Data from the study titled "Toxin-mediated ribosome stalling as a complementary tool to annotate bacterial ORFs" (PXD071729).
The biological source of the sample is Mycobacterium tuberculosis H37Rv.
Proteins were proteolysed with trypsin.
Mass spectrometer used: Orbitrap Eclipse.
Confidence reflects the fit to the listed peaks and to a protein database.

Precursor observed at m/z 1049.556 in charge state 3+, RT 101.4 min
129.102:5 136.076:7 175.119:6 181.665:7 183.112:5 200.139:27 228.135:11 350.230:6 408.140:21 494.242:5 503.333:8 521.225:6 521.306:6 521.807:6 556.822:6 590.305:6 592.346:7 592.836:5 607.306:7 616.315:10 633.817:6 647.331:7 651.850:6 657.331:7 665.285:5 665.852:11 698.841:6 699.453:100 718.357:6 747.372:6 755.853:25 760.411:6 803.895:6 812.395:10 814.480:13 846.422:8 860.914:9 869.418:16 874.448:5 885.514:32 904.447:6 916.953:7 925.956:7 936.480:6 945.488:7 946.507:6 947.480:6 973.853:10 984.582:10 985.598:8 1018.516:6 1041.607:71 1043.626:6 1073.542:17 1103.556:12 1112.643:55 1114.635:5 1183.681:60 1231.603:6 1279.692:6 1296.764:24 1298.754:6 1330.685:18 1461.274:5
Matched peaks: immonium Y = 136.08, y1 = 175.12, a2 = 200.14, b2 = 228.14, y6++ = 350.23, YED internal = 408.14, y4 = 503.33, YEDL internal = 521.23, y10++ = 521.31, y10++ M+1 = 521.81, y11++ = 556.82, b6 = 590.31, y12++ = 592.35, b13-H2O++ = 607.31, b13++ = 616.32, b7 = 647.33, b14-NH3++ = 657.33, b14++ = 665.85, y6 = 699.45, b15++ = 747.37, b8 = 760.41, y7 = 814.48, b17++ = 869.42, b9 = 874.45, y8 = 885.51, b18-H2O++ = 916.95, b18++ = 925.96, b10 = 945.49, y29+++ = 973.85, y9 = 984.58, y10 = 1041.61, b11 = 1073.54, y11 = 1112.64, y12 = 1183.68, b13 = 1231.60, y13 = 1296.76, b14 = 1330.69
Match: NLPAGHGLNAQTGVYEDLLAAGVADPVKVTR
Reliability: 0.99
Calculated monoisotopic mass: 3145.6520 Da
Explained intensity: 77%
Cleavages seen: 21 of 30
Source protein: Chaperonin GroEL 2 (groEL2, P9WPE7)
Location: 468-498